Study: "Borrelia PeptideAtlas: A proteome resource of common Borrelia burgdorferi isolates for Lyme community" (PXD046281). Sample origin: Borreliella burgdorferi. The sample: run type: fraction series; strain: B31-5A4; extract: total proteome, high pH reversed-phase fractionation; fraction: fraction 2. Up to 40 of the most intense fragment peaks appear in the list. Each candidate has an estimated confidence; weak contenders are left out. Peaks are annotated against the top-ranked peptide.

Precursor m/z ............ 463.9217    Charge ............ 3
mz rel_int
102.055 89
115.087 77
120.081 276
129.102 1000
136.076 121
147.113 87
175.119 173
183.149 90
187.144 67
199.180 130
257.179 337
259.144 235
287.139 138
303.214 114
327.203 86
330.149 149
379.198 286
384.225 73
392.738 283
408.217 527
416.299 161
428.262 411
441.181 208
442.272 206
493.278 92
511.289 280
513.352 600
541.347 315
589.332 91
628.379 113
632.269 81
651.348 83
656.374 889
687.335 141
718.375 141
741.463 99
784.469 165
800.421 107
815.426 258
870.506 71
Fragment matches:
ion	m/z
y1 +R	175.119
y2 +K	303.214
y3 +I	416.299
y4 +P	513.352
y4++	257.179
y5 +D	628.379
y6 +L	741.463
y7 +E	870.506
imm(E)	102.055
imm(F)	120.081
Call: (+42.01)-KSNFELDPIKR as its M+1 isotope
Confidence: likely, 75%
Could also be: (+42.01)-KSN(+0.98)FELDPIKR (unlikely, 15%)